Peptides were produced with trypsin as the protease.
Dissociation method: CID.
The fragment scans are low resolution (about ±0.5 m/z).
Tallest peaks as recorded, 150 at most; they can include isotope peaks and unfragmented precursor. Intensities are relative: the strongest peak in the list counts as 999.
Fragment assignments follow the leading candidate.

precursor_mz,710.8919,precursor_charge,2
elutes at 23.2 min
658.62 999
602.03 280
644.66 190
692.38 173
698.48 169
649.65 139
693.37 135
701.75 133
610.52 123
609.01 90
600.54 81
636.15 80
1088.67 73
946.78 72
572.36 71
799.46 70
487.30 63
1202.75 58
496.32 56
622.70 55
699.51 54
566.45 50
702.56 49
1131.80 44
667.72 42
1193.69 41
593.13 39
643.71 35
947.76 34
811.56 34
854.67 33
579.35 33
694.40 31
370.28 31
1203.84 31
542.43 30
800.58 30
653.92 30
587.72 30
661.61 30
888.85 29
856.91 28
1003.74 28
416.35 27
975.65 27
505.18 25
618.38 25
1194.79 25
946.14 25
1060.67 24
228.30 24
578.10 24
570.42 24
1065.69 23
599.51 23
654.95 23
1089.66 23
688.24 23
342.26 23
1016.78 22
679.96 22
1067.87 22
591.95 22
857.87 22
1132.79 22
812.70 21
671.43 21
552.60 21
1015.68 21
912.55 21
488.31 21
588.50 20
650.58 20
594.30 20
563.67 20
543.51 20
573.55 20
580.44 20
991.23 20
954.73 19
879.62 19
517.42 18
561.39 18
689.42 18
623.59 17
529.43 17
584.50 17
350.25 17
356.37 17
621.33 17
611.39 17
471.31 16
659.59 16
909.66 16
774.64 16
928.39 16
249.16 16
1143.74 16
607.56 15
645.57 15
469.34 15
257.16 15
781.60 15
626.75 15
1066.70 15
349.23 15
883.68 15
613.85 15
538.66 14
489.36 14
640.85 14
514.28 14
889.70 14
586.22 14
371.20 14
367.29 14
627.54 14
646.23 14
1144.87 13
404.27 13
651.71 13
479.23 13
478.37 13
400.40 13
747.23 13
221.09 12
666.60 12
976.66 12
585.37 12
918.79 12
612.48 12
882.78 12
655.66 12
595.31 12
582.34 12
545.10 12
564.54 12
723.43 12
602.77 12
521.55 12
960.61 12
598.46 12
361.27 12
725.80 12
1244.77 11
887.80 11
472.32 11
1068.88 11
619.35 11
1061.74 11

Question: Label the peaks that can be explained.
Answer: 1065.69 y12, 1193.69 y13, 228.30 b2, 542.43 b5, 599.51 b6, 698.48 b7, 799.46 b8, 946.78 b9, 1003.74 b10, 1060.67 b11, 1131.80 b12, 1202.75 b13, 602.03 b13 2+, 658.62 b14 2+, 649.65 b14-H2O 2+, 701.75 parent-H2O 2+, 699.51 b7 isotope, 800.58 b8 isotope, 947.76 b9 isotope, 1061.74 b11 isotope, 1066.70 y12 isotope, 1132.79 b12 isotope, 1194.79 y13 isotope, 1203.84 b13 isotope

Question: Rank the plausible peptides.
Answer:
1) VKKGEGVTFGGAALS | 0.99